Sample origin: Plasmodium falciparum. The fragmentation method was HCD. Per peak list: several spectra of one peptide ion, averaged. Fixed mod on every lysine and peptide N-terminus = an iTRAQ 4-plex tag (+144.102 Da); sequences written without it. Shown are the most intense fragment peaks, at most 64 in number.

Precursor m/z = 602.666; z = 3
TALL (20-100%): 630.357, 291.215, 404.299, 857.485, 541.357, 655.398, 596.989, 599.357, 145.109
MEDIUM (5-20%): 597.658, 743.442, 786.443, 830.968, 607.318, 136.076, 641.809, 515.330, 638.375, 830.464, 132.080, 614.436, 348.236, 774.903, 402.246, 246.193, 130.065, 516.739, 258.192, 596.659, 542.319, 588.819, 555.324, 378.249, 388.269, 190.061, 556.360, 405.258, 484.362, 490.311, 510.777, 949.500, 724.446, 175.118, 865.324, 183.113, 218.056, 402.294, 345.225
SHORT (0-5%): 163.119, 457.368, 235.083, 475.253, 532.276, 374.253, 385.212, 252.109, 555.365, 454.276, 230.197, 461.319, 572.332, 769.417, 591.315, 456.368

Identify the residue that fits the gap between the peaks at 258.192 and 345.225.
The residue matching the gap of 87.033 is serine (S), residue mass 87.032.

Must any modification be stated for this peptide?
Negative.

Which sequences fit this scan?
LSLGDLNYMNHLK
Confidence: high
Alternatives: none found

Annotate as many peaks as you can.
291.215 [y1]; 404.299 [y2]; 541.357 [y3]; 655.398 [y4]; 786.443 [y5]; 949.500 [y6]; 475.253 [y6^2]; 532.276 [y7^2]; 588.819 [y8^2]; 774.903 [y12^2]; 258.192 [b1]; 345.225 [b2]; 515.330 [b4]; 630.357 [b5]; 743.442 [b6]; 857.485 [b7]; 638.375 [y4-NH3]; 769.417 [y5-NH3]; 385.212 [y5-NH3^2]; 230.197 [a1]; 596.659 [precursor-H2O^3]; 596.989 [precursor-NH3^3]; 252.109 [int NH]; 136.076 [Y immonium]; 145.109 [cleaved tag]

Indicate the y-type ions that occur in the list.
y1, y2, y3, y4, y5, y6, y7, y8 and y12.

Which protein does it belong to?
Reticulocyte-binding protein homolog 1 (RH1, P86148), residues 1865 to 1877.

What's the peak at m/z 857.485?
m/z 857.485 is due to b7, that is, the first 7 residues (LSLGDLN), charge 1+.